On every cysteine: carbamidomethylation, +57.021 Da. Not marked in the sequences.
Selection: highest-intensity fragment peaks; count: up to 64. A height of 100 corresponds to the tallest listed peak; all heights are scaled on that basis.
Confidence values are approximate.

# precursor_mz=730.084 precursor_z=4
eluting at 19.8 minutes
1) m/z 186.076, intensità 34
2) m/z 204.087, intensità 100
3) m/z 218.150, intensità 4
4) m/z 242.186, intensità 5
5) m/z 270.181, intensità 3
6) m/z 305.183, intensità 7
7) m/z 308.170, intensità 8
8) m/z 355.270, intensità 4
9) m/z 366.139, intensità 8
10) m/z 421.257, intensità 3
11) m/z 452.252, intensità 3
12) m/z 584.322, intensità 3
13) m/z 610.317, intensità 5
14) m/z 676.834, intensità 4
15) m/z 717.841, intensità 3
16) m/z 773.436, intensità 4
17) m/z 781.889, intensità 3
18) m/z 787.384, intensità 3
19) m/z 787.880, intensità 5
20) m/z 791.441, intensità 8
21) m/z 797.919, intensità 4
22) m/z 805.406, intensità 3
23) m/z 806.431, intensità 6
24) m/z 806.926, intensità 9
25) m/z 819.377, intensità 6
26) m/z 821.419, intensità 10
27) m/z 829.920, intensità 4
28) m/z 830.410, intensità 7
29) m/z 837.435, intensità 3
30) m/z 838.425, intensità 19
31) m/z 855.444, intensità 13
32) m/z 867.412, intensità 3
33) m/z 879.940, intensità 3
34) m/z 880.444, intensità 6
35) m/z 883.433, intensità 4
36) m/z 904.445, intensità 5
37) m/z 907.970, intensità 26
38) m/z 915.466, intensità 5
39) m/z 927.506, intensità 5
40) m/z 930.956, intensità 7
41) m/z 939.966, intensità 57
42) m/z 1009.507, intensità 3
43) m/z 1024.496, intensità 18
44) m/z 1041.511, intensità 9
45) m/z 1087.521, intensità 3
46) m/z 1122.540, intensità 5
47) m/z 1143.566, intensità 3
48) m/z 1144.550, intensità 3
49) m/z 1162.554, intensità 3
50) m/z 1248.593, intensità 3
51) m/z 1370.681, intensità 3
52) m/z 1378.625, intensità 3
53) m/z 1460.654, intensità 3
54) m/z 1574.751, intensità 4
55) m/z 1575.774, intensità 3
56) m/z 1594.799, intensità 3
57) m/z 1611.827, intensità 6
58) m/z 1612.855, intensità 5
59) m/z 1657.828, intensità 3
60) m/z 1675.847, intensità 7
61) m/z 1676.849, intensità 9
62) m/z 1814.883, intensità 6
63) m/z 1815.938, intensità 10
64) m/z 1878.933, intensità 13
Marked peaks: 186.076 [oxonium HexNAc-H2O]; 204.087 [oxonium HexNAc]; 218.150 [y2]; 242.186 [b2]; 305.183 [y3]; 355.270 [b3]; 366.139 [oxonium HexHexNAc]; 452.252 [y4]; 610.317 [y6]; 717.841 [y13++]; 781.889 [y14++]; 791.441 [b7-CH4SO]; 821.419 [y8]; 837.435 [b7-H2O]; 838.425 [b7-NH3]; 855.444 [b7]; 939.966 [Y1++]; 1041.511 [Y2++]; 1122.540 [Y3++]; 1370.681 [y13-CH4SO]; 1675.847 [Y0]; 1676.849 [Y0 13C]; 1878.933 [Y1]
Best hit: IKIM(+15.99)ESHPNGTFSAK plus an N-glycan near 1241 Da; its composition is open - highly likely
Measured neutral mass: 2916.307 Da

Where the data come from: enzyme=trypsin. The spectra come from Q Exactive, and fragmentation was by HCD.